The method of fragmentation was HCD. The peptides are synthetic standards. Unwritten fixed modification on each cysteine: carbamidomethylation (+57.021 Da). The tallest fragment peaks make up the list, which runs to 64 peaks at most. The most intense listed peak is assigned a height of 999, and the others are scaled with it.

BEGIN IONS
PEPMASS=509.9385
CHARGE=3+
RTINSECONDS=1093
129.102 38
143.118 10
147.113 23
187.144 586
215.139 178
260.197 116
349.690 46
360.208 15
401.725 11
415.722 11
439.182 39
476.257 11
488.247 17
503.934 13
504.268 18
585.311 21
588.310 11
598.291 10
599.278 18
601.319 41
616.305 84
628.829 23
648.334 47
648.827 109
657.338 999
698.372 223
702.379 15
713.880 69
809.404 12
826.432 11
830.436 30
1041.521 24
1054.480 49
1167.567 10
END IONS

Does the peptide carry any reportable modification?
The answer is no.

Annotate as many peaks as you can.
147.113 is y1 +K; 260.197 is y2 +I; 504.268 is y4 +ED; 601.319 is y5 +P; 698.372 is y6 +P; 349.690 is y6++; 826.432 is y7 +Q; 1041.521 is y9 +SQ; 585.311 is y10++ +K; 628.829 is y11++ +S; 657.338 is y12++ +G; 713.880 is y13++ +L; 476.257 is y13+++; 215.139 is b2 +TL; 702.379 is b7; 830.436 is b8 +Q; 415.722 is b8++; 129.102 is y1-H2O; 809.404 is y7-NH3; 648.334 is y12-H2O++; 648.827 is y12-NH3++; 187.144 is a2; 503.934 is parent-H2O+++; 439.182 is PPED internal

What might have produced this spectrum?
TLGSKSQQPPEDIK - 99%